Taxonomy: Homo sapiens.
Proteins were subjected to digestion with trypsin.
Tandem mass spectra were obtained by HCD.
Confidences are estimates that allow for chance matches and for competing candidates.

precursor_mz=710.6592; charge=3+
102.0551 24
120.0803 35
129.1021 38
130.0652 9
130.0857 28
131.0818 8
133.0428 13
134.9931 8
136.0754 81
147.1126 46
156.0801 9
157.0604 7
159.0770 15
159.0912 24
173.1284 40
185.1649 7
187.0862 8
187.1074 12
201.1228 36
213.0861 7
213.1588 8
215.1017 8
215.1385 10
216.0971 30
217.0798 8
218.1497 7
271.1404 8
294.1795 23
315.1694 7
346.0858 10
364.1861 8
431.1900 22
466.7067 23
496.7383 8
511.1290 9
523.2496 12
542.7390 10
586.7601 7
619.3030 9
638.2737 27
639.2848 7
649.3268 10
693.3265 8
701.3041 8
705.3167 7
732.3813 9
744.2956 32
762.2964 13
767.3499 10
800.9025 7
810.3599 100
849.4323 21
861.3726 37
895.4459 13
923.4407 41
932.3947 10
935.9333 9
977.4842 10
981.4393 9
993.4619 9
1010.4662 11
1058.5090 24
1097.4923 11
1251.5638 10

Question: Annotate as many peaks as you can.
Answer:
mz,ion
102.0551,immonium E
120.0803,immonium F
129.1021,y1-H2O
130.0857,y1-NH3
131.0818,a2
147.1126,y1
159.0770,b2
173.1284,int. SL-CO
201.1228,int. SL
215.1385,int. LT
216.0971,b3
294.1795,y2
496.7383,y9-H2O++
523.2496,y4
638.2737,y5
744.2956,b9-H2O
762.2964,b9
810.3599,y7
861.3726,b10
923.4407,y8
993.4619,y9-NH3
1010.4662,y9
1097.4923,y10
1251.5638,y12-H2O

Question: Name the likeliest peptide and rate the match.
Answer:
1. TGGMEGGTAVATSSLTADNDFK - 99%

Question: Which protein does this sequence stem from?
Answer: YLP motif-containing protein 1 (YLPM1, P49750), residues 962 to 983.

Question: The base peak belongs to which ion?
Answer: The m/z 810.3599 peak is y7, meaning the last 7 residues (TADNDFK), charge 1+.